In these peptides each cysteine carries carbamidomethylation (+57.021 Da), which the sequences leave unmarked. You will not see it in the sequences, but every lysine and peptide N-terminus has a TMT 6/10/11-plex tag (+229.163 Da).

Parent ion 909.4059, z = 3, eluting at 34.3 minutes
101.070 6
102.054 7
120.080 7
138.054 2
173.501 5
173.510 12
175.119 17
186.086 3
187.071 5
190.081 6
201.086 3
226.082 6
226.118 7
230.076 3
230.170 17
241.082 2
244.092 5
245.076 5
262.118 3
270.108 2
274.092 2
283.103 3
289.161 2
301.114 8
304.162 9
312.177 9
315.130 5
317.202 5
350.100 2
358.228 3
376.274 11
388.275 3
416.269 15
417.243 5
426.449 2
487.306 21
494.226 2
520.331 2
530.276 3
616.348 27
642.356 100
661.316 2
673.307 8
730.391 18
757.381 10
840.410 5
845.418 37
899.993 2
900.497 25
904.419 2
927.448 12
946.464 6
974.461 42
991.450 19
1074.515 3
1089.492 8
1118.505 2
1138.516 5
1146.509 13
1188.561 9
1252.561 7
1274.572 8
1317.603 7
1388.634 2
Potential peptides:
1. SVAENDEN(deam)GQAENFSM(ox)DPQLER [secure]
Precursor error: -0.6 ppm | Share of listed intensity explained: 81% | Backbone bonds with an ion: 19 of 21 | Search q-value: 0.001 | Observed mass: 2725.196 Da
Peak labels: 101.070 imm(Q), 102.054 imm(E), 120.080 imm(F), 175.119 y1, 186.086 int GQ, 201.086 int AE, 226.082 int EN-H2O, 226.118 int PQ, 230.076 int ND, 230.170 tag ion, 244.092 int EN, 245.076 int DE, 262.118 int NF, 301.114 int N(deam)GQ, 304.162 y2, 315.130 int AEN, 317.202 b1, 350.100 int SM(ox)D, 388.275 a2, 416.269 b2, 417.243 y3, 487.306 b3, 616.348 b4, 642.356 y5, 730.391 b5, 757.381 y6, 845.418 b6, 904.419 y7, 927.448 y8-CH4SO, 946.464 a7, 974.461 b7, 991.450 y8, 1074.515 y9-CH4SO, 1089.492 b8, 1138.516 y9, 1146.509 b9, 1188.561 y10-CH4SO, 1252.561 y10, 1274.572 b10, 1317.603 y11-CH4SO, 1388.634 y12-CH4SO

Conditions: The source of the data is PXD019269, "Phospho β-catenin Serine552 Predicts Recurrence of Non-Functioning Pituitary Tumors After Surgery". Sample from Homo sapiens. Experimental condition: material: pituitary tumour tissue; clinical group: non-functioning pituitary tumour; extract: TiO2 phosphopeptide enrichment; tmt channels: non-invasive/non-recurrent (126), invasive (127, 129), recurrent (130); fraction: bRPLC fraction 12. Protease used: trypsin. Which instrument and fragmentation? LTQ Orbitrap and HCD.